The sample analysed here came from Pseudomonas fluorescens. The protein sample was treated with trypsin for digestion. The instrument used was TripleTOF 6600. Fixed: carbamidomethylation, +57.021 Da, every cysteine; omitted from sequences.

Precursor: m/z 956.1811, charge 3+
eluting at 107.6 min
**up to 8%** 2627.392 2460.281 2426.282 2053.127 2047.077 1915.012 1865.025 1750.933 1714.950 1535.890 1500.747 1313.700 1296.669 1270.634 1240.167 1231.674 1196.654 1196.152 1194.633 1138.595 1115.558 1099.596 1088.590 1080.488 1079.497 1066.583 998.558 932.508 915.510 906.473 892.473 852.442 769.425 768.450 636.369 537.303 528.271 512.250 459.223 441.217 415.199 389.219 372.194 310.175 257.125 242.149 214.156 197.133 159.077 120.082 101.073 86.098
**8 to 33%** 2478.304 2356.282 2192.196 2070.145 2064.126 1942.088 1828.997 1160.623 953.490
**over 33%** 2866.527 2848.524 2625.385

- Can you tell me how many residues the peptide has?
  25 residues in total.

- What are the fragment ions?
  * 310.175 = y2 +YK
* 537.303 = y4 +NL
* 636.369 = y5 +V
* 852.442 = y7 +SE
* 953.490 = y8 +T
* 1066.583 = y9 +L
* 1194.633 = y10 +Q
* 1750.933 = y15
* 932.508 = y16^2+ +I
* 2064.126 = y18 +SL
* 2192.196 = y19 +Q
* 1160.623 = y20^2+ +Q
* 1196.152 = y21^2+ +A
* 2478.304 = y22 +S
* 2625.385 = y23 +F
* 242.149 = b2 +QL
* 389.219 = b3 +F
* 2047.077 = y18-17
* 2460.281 = y22-18
* 372.194 = b3-17
* 459.223 = b4-17
* 892.473 = b16-17^2+
* 2426.282 = b22-18
* 214.156 = a2
* 2866.527 = p
* 159.077 = int. SA
* 257.125 = int. QQ
* 86.098 = immonium L/I
* 120.082 = immonium F
* 1196.654 = y21^2+ M+1

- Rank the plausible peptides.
  QLFSAQQSLITDRLAQLTSEVNLYK
Posterior probability: 99%

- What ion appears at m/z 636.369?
  It is y5 at m/z 636.369: the last 5 residues (VNLYK), charge 1+.

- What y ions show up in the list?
  y2, y4, y5, y7, y8, y9, y10, y15, y16, y18, y19, y20, y21, y22 and y23.